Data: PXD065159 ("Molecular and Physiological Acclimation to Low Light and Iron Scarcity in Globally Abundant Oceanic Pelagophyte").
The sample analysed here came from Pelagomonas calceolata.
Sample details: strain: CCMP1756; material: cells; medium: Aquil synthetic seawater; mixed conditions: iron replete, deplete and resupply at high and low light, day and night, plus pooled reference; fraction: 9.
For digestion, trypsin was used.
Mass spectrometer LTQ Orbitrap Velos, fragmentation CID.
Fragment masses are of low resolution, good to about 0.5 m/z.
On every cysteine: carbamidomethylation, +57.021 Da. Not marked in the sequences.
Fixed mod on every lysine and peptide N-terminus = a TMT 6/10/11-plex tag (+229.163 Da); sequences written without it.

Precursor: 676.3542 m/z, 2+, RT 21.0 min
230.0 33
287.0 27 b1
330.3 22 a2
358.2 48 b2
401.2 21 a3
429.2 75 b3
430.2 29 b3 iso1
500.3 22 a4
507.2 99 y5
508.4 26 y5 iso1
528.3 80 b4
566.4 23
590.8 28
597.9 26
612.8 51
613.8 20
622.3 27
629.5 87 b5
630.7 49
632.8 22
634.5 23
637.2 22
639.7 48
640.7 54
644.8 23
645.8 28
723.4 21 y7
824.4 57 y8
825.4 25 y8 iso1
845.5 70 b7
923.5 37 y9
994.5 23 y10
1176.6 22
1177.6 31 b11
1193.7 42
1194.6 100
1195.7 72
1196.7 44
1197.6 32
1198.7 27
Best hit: GAAVTSESSASR
Posterior probability: 0.99
Alternative assignments: none found
Mods: only the fixed ones; Precursor mass error: -0.3 ppm; Bonds covered: 7 of 11; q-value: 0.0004; From protein: Uncharacterized protein (PECAL_2P16950, A0A8J2SBJ7); Protein positions: 3606-3617; Species: Pelagomonas calceolata; Precursor neutral mass: 1350.694 Da